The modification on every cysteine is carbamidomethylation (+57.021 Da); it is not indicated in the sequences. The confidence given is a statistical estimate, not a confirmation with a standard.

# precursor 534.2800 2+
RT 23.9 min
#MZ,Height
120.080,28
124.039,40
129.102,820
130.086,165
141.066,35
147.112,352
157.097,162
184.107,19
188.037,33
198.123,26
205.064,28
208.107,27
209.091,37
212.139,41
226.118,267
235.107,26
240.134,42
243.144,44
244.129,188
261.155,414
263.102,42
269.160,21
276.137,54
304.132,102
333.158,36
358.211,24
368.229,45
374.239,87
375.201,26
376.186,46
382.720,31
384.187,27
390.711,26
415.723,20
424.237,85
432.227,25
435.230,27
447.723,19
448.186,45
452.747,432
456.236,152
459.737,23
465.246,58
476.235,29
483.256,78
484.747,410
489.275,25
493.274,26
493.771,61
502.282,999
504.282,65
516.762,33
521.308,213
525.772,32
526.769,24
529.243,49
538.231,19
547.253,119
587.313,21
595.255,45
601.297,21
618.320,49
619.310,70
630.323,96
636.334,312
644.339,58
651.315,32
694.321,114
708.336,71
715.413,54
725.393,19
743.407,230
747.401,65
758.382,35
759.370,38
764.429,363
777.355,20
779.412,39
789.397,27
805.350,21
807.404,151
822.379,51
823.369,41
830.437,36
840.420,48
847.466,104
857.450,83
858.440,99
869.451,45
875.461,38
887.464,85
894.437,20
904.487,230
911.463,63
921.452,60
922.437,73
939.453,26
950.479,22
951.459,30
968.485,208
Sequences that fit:
- VGM(+15.99)KDFLNK, probability 99%
Modified residues: oxidation on M3
Molecular formula: C47H78N12O14S
Monoisotopic mass: 1066.5481 Da
Precursor error: -2.5 ppm
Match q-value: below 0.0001
Protein: Cell division ATP-binding protein FtsE (Fjoh_2245, A5FHQ2)
Protein positions: 151-159
Organism: Flavobacterium johnsoniae
Peak annotations:
| m/z | ion |
|---|---|
| 120.080 | F immonium |
| 129.102 | a2+ |
| 130.086 | y1-NH3+ |
| 147.112 | y1+ |
| 157.097 | b2+ |
| 205.064 | int. GM(+15.99) |
| 235.107 | int. DF-CO |
| 240.134 | b3-CH4SO+ |
| 243.144 | y2-H2O+ |
| 244.129 | y2-NH3+ |
| 261.155 | y2+ |
| 263.102 | int. DF |
| 276.137 | a3+ |
| 304.132 | b3+ |
| 333.158 | int. GM(+15.99)K |
| 368.229 | b4-CH4SO+ |
| 374.239 | y3+ |
| 375.201 | int. FLN |
| 376.186 | int. DFL |
| 382.720 | y6++ |
| 424.237 | y7-CH4SO++ |
| 432.227 | b4+ |
| 447.723 | y7-NH3++ |
| 448.186 | int. GM(+15.99)KD |
| 452.747 | y8-CH4SO++ |
| 456.236 | y7++ |
| 476.235 | y8-NH3++ |
| 483.256 | b5-CH4SO+ |
| 484.747 | y8++ |
| 502.282 | precursor-CH4SO++ |
| 504.282 | y4-NH3+ |
| 521.308 | y4+ |
| 525.772 | precursor-NH3++ |
| 529.243 | b5-H2O+ |
| 538.231 | int. M(+15.99)KDF |
| 547.253 | b5+ |
| 618.320 | y5-H2O+ |
| 619.310 | y5-NH3+ |
| 630.323 | b6-CH4SO+ |
| 636.334 | y5+ |
| 694.321 | b6+ |
| 743.407 | b7-CH4SO+ |
| 747.401 | y6-NH3+ |
| 764.429 | y6+ |
| 779.412 | a7+ |
| 789.397 | b7-H2O+ |
| 807.404 | b7+ |
| 847.466 | y7-CH4SO+ |
| 857.450 | b8-CH4SO+ |
| 894.437 | y7-NH3+ |
| 904.487 | y8-CH4SO+ |
| 911.463 | y7+ |
| 921.452 | b8+ |
| 950.479 | y8-H2O+ |
| 951.459 | y8-NH3+ |
| 968.485 | y8+ |

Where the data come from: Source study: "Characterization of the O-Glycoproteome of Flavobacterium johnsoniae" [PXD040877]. The sample was taken from Flavobacterium johnsoniae UW101. Proteolysis: trypsin. Acquisition instrument: Orbitrap Fusion Lumos.